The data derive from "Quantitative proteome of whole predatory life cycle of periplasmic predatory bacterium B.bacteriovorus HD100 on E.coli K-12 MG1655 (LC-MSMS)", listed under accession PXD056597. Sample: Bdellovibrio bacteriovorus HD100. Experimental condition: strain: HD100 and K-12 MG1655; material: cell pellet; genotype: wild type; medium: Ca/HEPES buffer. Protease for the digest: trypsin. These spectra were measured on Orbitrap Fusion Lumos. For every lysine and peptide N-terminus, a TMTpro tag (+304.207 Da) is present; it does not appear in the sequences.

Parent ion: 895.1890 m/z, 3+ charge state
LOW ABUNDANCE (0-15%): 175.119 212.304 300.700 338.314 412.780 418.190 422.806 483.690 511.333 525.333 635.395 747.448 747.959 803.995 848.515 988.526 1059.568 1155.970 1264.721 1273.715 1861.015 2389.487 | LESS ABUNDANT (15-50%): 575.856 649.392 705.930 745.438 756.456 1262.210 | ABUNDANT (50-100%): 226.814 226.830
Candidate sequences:
1. KSPQTFLTLAELTEIIDR (0.99)
Molecular formula: C109[13C]14H205N25[15N]4O36
Share of listed intensity explained: 30%
Cleavages seen: 9 of 17
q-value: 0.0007
Source protein: Ppx protein (ppx, Q6MP50)
Neutral mass: 2682.545 Da
Residues the ladder does not order: K1-S2, P3-Q4, E11-D17
Marked peaks: 175.119 (y1 +R); 988.526 (y8); 1059.568 (y9 +A); 412.780 (b2 2+ +KS); 525.333 (b4 2+ +PQ); 575.856 (b5 2+ +T); 649.392 (b6 2+ +F); 705.930 (b7 2+ +L); 756.456 (b8 2+ +T); 848.515 (b10 2+ +LA); 747.448 (b8-H2O 2+); 803.995 (b9-H2O 2+)